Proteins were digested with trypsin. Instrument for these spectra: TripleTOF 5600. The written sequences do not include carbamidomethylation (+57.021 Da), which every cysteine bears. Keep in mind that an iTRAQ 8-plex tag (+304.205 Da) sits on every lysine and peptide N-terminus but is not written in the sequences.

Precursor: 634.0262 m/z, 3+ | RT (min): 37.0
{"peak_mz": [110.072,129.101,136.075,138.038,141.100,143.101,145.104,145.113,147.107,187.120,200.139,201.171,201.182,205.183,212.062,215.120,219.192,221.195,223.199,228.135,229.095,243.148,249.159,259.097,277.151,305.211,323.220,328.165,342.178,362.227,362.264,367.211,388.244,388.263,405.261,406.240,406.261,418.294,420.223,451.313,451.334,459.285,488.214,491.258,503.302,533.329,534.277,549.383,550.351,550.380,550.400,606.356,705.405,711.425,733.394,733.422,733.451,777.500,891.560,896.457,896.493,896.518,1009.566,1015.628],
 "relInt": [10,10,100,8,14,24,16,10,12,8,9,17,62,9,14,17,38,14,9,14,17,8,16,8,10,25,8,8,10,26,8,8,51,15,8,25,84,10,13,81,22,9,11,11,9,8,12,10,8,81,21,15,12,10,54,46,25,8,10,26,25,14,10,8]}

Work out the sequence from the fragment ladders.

Neutral mass 1899.057 Da (precursor m/z 634.0262, 3+).

y series, C-terminal residue first, counted from water plus a proton (19.018):
y1 451.313: +432.295 = K(+304.21)
y2 550.380: +99.067 = V
y4 777.500: +227.120 = a gap that fits A + R, or L/I + N, or Q + V (order open)
y5 891.560: +114.060 = N
The gap from the last y ion to the whole peptide (MH+) is 1008.50, which corresponds to an unresolved gap

From a start of one proton (1.007), the b ions read from the N-terminal end:
b1 406.261: +405.254 = T with the terminal +304.21
b2 503.302: +97.041 = P
b4 733.422: +230.120 = a gap that fits M + V (order open)
b5 896.493: +163.071 = Y
b6 1009.566: +113.073 = L/I

Result: TP[230.120]YLN[227.120]VK, incomplete where a mass is shown. L is written for L/I.

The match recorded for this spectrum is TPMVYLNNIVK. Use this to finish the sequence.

- MV: calculated 230.109, observed 230.120
- NI: calculated 227.127, observed 227.120
Whole peptide: calculated 1899.111 Da, measured 1899.057.

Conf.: almost certain, 99%
Ions assigned: immonium Y = 136.075; b1 = 406.261; y1 = 451.313; y2 = 550.380; b4 = 733.422; tag ion = 305.211; b5 = 896.493; a3 = 606.356; b6 = 1009.566; internal LNN = 342.178; y5 = 891.560; b2 = 503.302; y4 = 777.500; internal PMV = 328.165